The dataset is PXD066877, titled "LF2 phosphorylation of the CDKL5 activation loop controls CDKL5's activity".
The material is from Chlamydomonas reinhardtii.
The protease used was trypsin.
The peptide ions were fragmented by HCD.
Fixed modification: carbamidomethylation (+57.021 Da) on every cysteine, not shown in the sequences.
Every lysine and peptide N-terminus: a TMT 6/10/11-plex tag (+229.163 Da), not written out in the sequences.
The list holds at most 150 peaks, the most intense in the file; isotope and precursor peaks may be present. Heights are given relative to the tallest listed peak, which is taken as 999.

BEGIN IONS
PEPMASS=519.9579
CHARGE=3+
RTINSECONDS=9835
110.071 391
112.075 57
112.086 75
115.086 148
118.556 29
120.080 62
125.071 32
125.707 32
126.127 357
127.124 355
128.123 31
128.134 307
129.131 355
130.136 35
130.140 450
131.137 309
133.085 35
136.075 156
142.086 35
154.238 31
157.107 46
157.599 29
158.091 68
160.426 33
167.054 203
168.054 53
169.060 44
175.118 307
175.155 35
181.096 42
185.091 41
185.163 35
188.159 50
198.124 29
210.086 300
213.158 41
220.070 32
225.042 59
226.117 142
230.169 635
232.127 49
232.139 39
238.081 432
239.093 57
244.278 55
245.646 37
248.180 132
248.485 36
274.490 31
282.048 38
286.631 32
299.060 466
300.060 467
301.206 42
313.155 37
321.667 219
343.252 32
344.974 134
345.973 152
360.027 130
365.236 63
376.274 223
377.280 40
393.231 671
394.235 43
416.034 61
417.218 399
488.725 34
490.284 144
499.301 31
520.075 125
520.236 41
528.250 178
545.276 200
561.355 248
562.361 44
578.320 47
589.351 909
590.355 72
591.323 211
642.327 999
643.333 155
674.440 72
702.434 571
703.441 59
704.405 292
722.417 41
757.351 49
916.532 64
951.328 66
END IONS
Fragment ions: 175.118 -> y1+, 232.139 -> y2+, 417.218 -> y4+, 545.276 -> y5+, 642.327 -> y6+, 321.667 -> y6++, 757.351 -> y7+, 393.231 -> b1+, 490.284 -> b2+, 589.351 -> b3+, 702.434 -> b4+, 916.532 -> b6+, 157.107 -> y1-H2O+, 158.091 -> y1-NH3+, 528.250 -> y5-NH3+, 313.155 -> y6-NH3++, 365.236 -> a1+, 561.355 -> a3+, 674.440 -> a4+, 185.163 -> internal VL-CO, 198.124 -> internal PQ-CO, 213.158 -> internal VL, 226.117 -> internal PQ, 112.086 -> imm(R-NH3), 136.075 -> imm(Y), 230.169 -> tag ion, 126.127 -> tag reporter, 127.124 -> tag reporter, 128.123 -> tag reporter, 128.134 -> tag reporter, 129.131 -> tag reporter, 130.136 -> tag reporter, 130.140 -> tag reporter, 131.137 -> tag reporter, 394.235 -> b1+ M+1, 562.361 -> a3+ M+1, 590.355 -> b3+ M+1, 643.333 -> y6+ M+1, 703.441 -> b4+ M+1
Top hit: YPVLVDPQGQGR (confidence 99%)
PTMs: only the fixed ones | Explained intensity: 63% | Bond coverage: 10 of 11 | Residues whose order the peaks leave open: G9-Q10